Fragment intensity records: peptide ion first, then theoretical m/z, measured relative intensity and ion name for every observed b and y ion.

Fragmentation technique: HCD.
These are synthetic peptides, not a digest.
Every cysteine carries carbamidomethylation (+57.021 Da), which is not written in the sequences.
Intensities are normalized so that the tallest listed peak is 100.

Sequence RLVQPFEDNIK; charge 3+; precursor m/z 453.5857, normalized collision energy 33
  147.113 / 25 (y1)
  249.163 / 16 (b4^2+)
  260.197 / 8 (y2)
  270.192 / 30 (b2)
  369.261 / 97 (b3)
  374.240 / 10 (y3)
  383.193 / 2 (y6^2+)
  431.719 / 27 (y7^2+)
  489.267 / 18 (y4)
  497.319 / 100 (b4)
  618.309 / 49 (y5)
  765.378 / 26 (y6)
  862.430 / 30 (y7)

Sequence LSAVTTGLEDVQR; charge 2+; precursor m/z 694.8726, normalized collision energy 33
  175.119 / 19 (y1)
  201.123 / 24 (b2)
  272.160 / 29 (b3)
  303.178 / 5 (y2)
  371.229 / 6 (b4)
  402.246 / 19 (y3)
  459.238 / 2 (y8^2+)
  472.277 / 2 (b5)
  509.762 / 2 (y9^2+)
  517.273 / 15 (y4)
  630.346 / 4 (b7)
  646.315 / 20 (y5)
  759.400 / 11 (y6)
  816.421 / 57 (y7)
  917.469 / 54 (y8)
  1018.516 / 100 (y9)
  1117.585 / 16 (y10)
  1188.622 / 11 (y11)
  1275.654 / 5 (y12)

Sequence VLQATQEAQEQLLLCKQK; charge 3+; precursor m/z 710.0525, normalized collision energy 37
  147.113 / 19 (y1)
  213.160 / 60 (b2)
  275.171 / 29 (y2)
  338.694 / 3 (y5^2+)
  341.218 / 32 (b3)
  395.236 / 5 (y6^2+)
  403.266 / 43 (y3)
  412.255 / 4 (b4)
  451.778 / 2 (y7^2+)
  563.297 / 100 (y4)
  580.329 / 6 (y9^2+)
  644.358 / 8 (y10^2+)
  676.381 / 88 (y5)
  679.877 / 19 (y11^2+)
  744.398 / 13 (y12^2+)
  789.465 / 69 (y6)
  808.427 / 5 (y13^2+)
  841.441 / 3 (b8)
  858.951 / 14 (y14^2+)
  894.470 / 11 (y15^2+)
  902.549 / 42 (y7)
  1030.608 / 25 (y8)
  1159.650 / 35 (y9)
  1287.709 / 17 (y10)
  1358.746 / 23 (y11)
  1487.789 / 15 (y12)
  1716.895 / 3 (y14)

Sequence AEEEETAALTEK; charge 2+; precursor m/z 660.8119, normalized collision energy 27
  147.113 / 7 (y1)
  201.087 / 100 (b2)
  276.155 / 9 (y2)
  330.130 / 27 (b3)
  367.208 / 1 (y7^2+)
  377.203 / 38 (y3)
  431.729 / 1 (y8^2+)
  459.172 / 13 (b4)
  490.287 / 25 (y4)
  496.251 / 1 (y9^2+)
  560.772 / 7 (y10^2+)
  561.324 / 38 (y5)
  588.215 / 7 (b5)
  625.293 / 3 (y11^2+)
  632.361 / 40 (y6)
  689.262 / 4 (b6)
  733.409 / 64 (y7)
  760.300 / 3 (b7)
  831.337 / 4 (b8)
  862.452 / 56 (y8)
  944.421 / 2 (b9)
  991.494 / 48 (y9)
  1045.468 / 1 (b10)
  1120.537 / 58 (y10)
  1249.579 / 1 (y11)

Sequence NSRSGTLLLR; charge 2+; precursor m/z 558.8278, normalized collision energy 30
  175.119 / 100 (y1)
  202.082 / 10 (b2)
  288.203 / 11 (y2)
  358.183 / 15 (b3)
  401.287 / 4 (y3)
  501.806 / 10 (y9^2+)
  603.284 / 3 (b6)
  672.440 / 21 (y6)
  716.369 / 23 (b7)
  759.472 / 50 (y7)
  829.453 / 58 (b8)
  942.537 / 51 (b9)

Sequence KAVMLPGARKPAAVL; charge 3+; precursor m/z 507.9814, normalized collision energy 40
  132.102 / 38 (y1)
  200.139 / 20 (b2)
  231.170 / 24 (y2)
  272.170 / 7 (b5^2+)
  299.208 / 27 (b3)
  430.248 / 47 (b4)
  490.306 / 32 (y10^2+)
  543.332 / 39 (b5)
  546.848 / 10 (y11^2+)
  610.868 / 4 (b12^2+)
  612.368 / 5 (y12^2+)
  646.387 / 8 (b13^2+)
  697.407 / 5 (b7)
  697.421 / 5 (y14^2+)
  882.552 / 13 (y9)
  924.545 / 4 (b9)
  979.605 / 100 (y10)
  1223.729 / 6 (y12)

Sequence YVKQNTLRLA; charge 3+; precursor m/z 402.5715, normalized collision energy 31
  203.139 / 6 (y2)
  263.139 / 8 (b2)
  359.240 / 43 (y3)
  391.234 / 4 (b3)
  472.324 / 64 (y4)
  519.293 / 9 (b4)
  521.822 / 12 (y9^2+)
  573.372 / 41 (y5)
  633.336 / 3 (b5)
  687.415 / 63 (y6)
  815.473 / 100 (y7)
  943.568 / 3 (y8)

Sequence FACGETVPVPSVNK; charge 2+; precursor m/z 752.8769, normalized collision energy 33
  147.113 / 4 (y1)
  219.113 / 6 (b2)
  261.156 / 13 (y2)
  360.224 / 5 (y3)
  379.143 / 10 (b3)
  436.165 / 2 (b4)
  447.256 / 3 (y4)
  544.309 / 100 (y5)
  565.208 / 3 (b5)
  643.377 / 4 (y6)
  666.255 / 1 (b6)
  740.430 / 67 (y7)
  765.324 / 2 (b7)
  839.499 / 9 (y8)
  862.376 / 1 (b8)
  940.546 / 9 (y9)
  1069.589 / 3 (y10)
  1126.610 / 7 (y11)
  1286.641 / 2 (y12)

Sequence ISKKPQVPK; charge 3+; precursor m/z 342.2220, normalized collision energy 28
  147.113 / 100 (y1)
  244.166 / 72 (y2)
  456.287 / 56 (y8^2+)
  568.345 / 63 (y5)
  696.440 / 40 (y6)

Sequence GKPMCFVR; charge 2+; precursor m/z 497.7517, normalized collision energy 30
  175.119 / 10 (y1)
  186.124 / 24 (b2)
  274.187 / 1 (y2)
  283.176 / 1 (b3)
  291.147 / 1 (y4^2+)
  356.667 / 1 (y5^2+)
  405.193 / 69 (y6^2+)
  421.256 / 3 (y3)
  469.241 / 2 (y7^2+)
  581.286 / 20 (y4)
  712.327 / 19 (y5)
  809.380 / 100 (y6)
  820.384 / 1 (b7)